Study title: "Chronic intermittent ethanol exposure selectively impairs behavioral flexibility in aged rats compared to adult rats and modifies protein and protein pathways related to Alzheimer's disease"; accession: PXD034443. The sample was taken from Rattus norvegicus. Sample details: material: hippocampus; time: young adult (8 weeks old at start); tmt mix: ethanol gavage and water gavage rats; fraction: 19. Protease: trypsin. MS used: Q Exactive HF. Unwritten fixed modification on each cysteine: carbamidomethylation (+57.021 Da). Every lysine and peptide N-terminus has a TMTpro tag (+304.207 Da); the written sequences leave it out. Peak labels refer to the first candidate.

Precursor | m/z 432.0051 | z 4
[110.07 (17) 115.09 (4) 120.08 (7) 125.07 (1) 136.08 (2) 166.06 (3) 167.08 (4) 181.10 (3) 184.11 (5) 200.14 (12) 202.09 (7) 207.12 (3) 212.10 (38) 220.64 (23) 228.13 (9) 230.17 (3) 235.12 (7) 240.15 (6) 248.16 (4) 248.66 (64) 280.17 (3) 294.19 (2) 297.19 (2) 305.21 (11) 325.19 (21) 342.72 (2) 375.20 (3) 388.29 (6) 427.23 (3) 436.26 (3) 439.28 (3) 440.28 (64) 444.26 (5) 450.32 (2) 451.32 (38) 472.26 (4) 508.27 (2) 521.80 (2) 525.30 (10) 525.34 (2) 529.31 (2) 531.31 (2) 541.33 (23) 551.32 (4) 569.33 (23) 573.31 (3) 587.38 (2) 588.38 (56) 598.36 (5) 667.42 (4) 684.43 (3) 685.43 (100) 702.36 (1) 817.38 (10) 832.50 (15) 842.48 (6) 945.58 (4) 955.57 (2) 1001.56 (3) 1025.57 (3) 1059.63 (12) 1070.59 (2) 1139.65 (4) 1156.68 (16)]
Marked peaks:
110.07: immonium H
120.08: immonium F
136.08: immonium Y
184.11: internal-PN-CO
200.14: internal-NI-CO
207.12: internal-PH-CO
212.10: internal-PN
228.13: internal-NI
235.12: internal-PH
305.21: cleaved tag
325.19: internal-PNI
375.20: internal-NIF
440.28: a1
451.32: y1
472.26: internal-PNIF
521.80: y6-NH3 2+
541.33: a2
551.32: b2-H2O
569.33: b2
588.38: y2
667.42: y3-H2O
685.43: y3
832.50: y4
945.58: y5
1059.63: y6
1139.65: y7-NH3
1156.68: y7
Candidates:
* YTPNIFPHK | very high, 99%
Monoisotopic mass: 1723.9907 Da; Bonds covered: 7 of 8; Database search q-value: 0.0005; Taxon: Rattus norvegicus; Measured neutral mass: 1723.991 Da; Order not fixed by the main ion series: Y1-T2